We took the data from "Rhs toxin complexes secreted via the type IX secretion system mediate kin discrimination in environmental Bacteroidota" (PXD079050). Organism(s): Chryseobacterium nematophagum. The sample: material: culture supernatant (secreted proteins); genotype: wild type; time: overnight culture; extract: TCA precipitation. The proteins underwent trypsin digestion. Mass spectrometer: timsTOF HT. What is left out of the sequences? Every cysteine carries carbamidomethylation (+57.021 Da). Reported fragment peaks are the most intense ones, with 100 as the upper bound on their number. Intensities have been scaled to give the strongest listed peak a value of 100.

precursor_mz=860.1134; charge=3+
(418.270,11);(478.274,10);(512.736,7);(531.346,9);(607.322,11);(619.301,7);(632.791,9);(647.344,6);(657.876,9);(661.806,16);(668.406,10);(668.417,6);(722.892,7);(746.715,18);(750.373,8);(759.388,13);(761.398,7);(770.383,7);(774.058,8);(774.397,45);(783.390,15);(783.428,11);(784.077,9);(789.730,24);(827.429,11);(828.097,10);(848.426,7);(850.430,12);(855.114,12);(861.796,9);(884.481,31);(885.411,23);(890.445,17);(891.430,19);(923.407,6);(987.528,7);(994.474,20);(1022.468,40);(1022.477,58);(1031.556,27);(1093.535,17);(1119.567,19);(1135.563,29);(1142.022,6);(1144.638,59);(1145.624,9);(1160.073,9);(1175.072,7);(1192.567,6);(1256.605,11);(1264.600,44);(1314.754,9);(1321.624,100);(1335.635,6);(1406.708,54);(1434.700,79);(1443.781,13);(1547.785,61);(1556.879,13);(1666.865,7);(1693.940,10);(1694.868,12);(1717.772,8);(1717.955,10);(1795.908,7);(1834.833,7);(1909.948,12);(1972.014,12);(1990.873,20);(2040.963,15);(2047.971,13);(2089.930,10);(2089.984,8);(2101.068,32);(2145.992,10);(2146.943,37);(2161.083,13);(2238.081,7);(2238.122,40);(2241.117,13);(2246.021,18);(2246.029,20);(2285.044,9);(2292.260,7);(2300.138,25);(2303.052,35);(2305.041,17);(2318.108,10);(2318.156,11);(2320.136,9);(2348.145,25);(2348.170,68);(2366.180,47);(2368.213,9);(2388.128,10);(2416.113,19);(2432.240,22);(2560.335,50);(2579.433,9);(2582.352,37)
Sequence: VIQHEYDHIEGILFTDHLSALK, 99%
PTMs: none; Formula: C118H180N30O35; Calculated monoisotopic mass: 2577.3227 Da; Mass error: -1.7 ppm; Matched intensity: 56%; Backbone bonds with an ion: 19 of 21; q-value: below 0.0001; From protein: Peptide deformylase (def, A0A3M7LC50); Location: 143-164; Organism: Chryseobacterium nematophagum; Measured neutral mass: 2577.318 Da
Labelled peaks: 1321.624 [b11], 1434.700 [b12], 2348.170 [y20-H2O], 1547.785 [b13], 1144.638 [y10], 1406.708 [a12], 2366.180 [y20], 774.397 [b13++], 1264.600 [b10], 2238.122 [y19], 1022.468 [b8], 2101.068 [y18], 884.481 [y8], 1135.563 [b9], 1031.556 [y9], 885.411 [b7], 2432.240 [b21], 994.474 [a8], 1119.567 [y19++], 746.715 [y19+++], 1556.879 [y14], 2047.971 [b17], 1443.781 [y13], 2161.083 [b18], 1694.868 [b14], 1972.014 [y17], 418.270 [y4], 607.322 [b5], 783.428 [y7], 478.274 [b4], 668.406 [y6], 1693.940 [y15], 531.346 [y5], 1160.073 [b20++], 632.791 [b10++], 1314.754 [y12], 657.876 [y12++], 1666.865 [a14], 1175.072 [y20-NH3++], 770.383 [b6], 1795.908 [b15]